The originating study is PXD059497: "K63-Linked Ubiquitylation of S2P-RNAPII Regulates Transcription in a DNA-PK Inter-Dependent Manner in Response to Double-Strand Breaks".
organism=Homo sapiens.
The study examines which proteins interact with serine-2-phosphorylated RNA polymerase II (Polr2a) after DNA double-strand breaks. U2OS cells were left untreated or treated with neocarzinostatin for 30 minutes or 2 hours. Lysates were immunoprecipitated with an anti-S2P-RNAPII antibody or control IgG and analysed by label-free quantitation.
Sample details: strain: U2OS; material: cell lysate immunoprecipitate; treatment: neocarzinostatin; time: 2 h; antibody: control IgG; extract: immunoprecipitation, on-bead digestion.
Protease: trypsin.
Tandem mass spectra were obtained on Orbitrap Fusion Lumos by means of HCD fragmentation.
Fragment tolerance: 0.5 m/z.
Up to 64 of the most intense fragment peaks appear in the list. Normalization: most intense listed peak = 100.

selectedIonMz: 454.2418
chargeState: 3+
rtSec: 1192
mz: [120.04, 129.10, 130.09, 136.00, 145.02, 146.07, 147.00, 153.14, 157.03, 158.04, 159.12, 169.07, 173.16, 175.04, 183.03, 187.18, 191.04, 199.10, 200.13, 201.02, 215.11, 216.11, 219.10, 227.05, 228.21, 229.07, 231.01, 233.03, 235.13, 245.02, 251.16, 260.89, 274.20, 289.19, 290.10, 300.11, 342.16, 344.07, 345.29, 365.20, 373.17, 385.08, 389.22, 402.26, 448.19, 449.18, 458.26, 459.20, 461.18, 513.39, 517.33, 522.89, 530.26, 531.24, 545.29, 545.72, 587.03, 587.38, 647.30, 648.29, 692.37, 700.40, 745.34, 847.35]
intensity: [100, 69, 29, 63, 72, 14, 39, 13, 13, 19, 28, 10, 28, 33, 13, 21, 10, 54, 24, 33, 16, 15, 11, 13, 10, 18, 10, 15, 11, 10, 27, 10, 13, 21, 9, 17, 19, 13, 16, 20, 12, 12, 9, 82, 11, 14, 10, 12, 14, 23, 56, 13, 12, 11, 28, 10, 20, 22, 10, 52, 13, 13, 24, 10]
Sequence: TAPEDFLGKGPTK
Probability: 0.99
Other contenders: -
Explained intensity: 31%; Cleavages seen: 7 of 12; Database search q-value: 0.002; Protein match: THO complex subunit 1 (THOC1, Q96FV9); Taxon: Homo sapiens; Precursor neutral mass: 1359.704 Da; Order not fixed by the main ion series: T1-A2, P3-F6, P11-T12
Fragment annotation: 120.04 -> imm F; 129.10 -> y1-H2O; 145.02 -> a2; 147.00 -> y1; 173.16 -> b2; 345.29 -> y3; 402.26 -> y4; 530.26 -> y5; 587.38 -> y6; 700.40 -> y7